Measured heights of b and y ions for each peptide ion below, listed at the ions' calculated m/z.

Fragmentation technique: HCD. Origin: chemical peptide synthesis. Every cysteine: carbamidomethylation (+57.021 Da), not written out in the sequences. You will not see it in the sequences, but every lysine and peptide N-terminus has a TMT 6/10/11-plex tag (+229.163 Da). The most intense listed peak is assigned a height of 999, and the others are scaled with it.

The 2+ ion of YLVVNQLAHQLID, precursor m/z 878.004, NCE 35
-----
247.129 (40) y2
393.234 (290) b1
488.271 (30) y4
506.318 (360) b2
605.386 (659) b3
625.330 (150) y5
634.372 (589) b9²⁺
696.367 (60) y6
698.401 (999) b10²⁺
704.454 (500) b4
754.943 (310) b11²⁺
811.485 (70) b12²⁺
818.497 (300) b5
946.556 (559) b6
1059.640 (350) b7
1130.677 (709) b8
1267.736 (30) b9
-----

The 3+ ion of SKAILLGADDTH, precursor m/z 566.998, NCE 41
-----
129.066 (20) y2²⁺
156.077 (999) y1
244.093 (30) y4²⁺
257.124 (180) y2
317.202 (30) b1
337.734 (70) b2²⁺
372.151 (30) y3
373.252 (320) b3²⁺
429.794 (689) b4²⁺
486.336 (659) b5²⁺
487.178 (20) y4
542.878 (250) b6²⁺
558.215 (10) y5
571.389 (330) b7²⁺
606.908 (70) b8²⁺
615.237 (30) y6
664.421 (150) b9²⁺
674.460 (70) b2
721.935 (180) b10²⁺
728.321 (20) y7
745.497 (100) b3
858.581 (90) b4
971.665 (60) b5
1084.749 (10) b6
1141.771 (10) b7
-----

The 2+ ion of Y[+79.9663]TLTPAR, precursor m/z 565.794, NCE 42
-----
175.119 (999) y1
246.156 (40) y2
343.209 (529) y3
444.257 (100) y4
473.200 (190) b1
574.248 (300) b2
658.388 (80) y6
687.332 (270) b3
788.379 (230) b4
885.432 (20) b5
956.469 (100) b6
-----

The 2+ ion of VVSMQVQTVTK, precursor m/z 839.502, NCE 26
-----
329.239 (999) b1
376.276 (529) y1
428.307 (839) b2
477.323 (919) y2
515.339 (380) b3
576.392 (330) y3
646.380 (400) b4
677.440 (470) y4
774.438 (719) b5
805.498 (729) y5
873.507 (699) b6
904.567 (500) y6
1001.565 (340) b7
1032.625 (410) y7
1102.613 (280) b8
1163.666 (260) y8
1201.681 (340) b9
1250.698 (699) y9
1302.729 (250) b10
1349.766 (779) y10
-----

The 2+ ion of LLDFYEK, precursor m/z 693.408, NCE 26
-----
343.254 (320) b1
376.276 (270) y1
456.338 (240) b2
505.318 (50) y2
571.365 (999) b3
668.382 (160) y3
718.434 (120) b4
815.450 (959) y4
881.497 (110) b5
930.477 (270) y5
1010.540 (200) b6
1043.561 (290) y6
-----

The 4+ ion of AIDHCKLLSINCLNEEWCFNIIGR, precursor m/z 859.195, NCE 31
-----
175.119 (150) y1
232.140 (649) y2
301.207 (50) b1
345.224 (430) y3
395.227 (80) b6³⁺
414.291 (50) b2
432.921 (110) b7³⁺
440.229 (80) y7²⁺
458.309 (130) y4
470.616 (160) b8³⁺
499.627 (140) b9³⁺
529.318 (290) b3
533.269 (110) y8²⁺
537.322 (60) b10³⁺
572.352 (340) y5
575.336 (370) b11³⁺
592.337 (140) b6²⁺
628.679 (739) b12³⁺
648.879 (240) b7²⁺
666.377 (270) b4
704.388 (380) b14³⁺
705.421 (669) b8²⁺
719.420 (599) y6
747.403 (539) b15³⁺
748.937 (290) b9²⁺
790.417 (400) b16³⁺
805.479 (470) b10²⁺
852.443 (70) b17³⁺
862.500 (490) b11²⁺
879.451 (959) y7
942.515 (360) b12²⁺
999.057 (390) b13²⁺
1030.519 (130) b21³⁺
1056.079 (340) b14²⁺
1065.530 (999) y8
1120.600 (210) b15²⁺
1185.121 (539) b16²⁺
1194.572 (470) y9
1323.615 (260) y10
1437.658 (320) y11
-----

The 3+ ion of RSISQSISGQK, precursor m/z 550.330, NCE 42
-----
193.639 (40) b1²⁺
237.155 (50) b2²⁺
252.671 (30) y2²⁺
293.697 (20) b3²⁺
337.213 (90) b4²⁺
376.276 (629) y1
401.243 (300) b5²⁺
444.759 (579) b6²⁺
473.303 (20) b2
501.301 (140) b7²⁺
504.334 (150) y2
544.817 (80) b8²⁺
561.356 (519) y3
573.327 (30) b9²⁺
586.387 (30) b3
637.357 (40) b10²⁺
648.388 (999) y4
673.419 (70) b4
761.472 (100) y5
801.478 (120) b5
848.504 (90) y6
888.510 (200) b6
1145.648 (30) b9
-----

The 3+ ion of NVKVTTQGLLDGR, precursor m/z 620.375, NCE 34
-----
175.119 (200) y1
232.140 (999) y2
344.213 (150) b1
347.167 (40) y3
400.773 (160) b3²⁺
443.282 (80) b2
450.308 (130) b4²⁺
460.251 (20) y4
500.831 (130) b5²⁺
551.355 (90) b6²⁺
615.385 (170) b7²⁺
630.357 (110) y6
643.895 (390) b8²⁺
700.437 (170) b9²⁺
708.922 (40) y11²⁺
756.979 (50) b10²⁺
800.539 (30) b3
814.493 (270) b11²⁺
843.004 (100) b12²⁺
859.463 (80) y8
899.608 (20) b4
960.511 (120) y9
1000.656 (20) b5
1059.579 (80) y10
1286.783 (20) b8
-----

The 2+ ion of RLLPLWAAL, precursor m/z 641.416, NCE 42
-----
132.102 (270) y1
203.139 (240) y2
274.176 (20) y3
355.250 (589) b4²⁺
386.271 (180) b1
411.792 (889) b5²⁺
499.355 (90) b2
504.831 (999) b6²⁺
540.350 (589) b7²⁺
575.869 (70) b8²⁺
612.439 (160) b3
709.492 (70) b4
822.576 (699) b5
1008.656 (140) b6
1079.693 (50) b7
1150.730 (10) b8
-----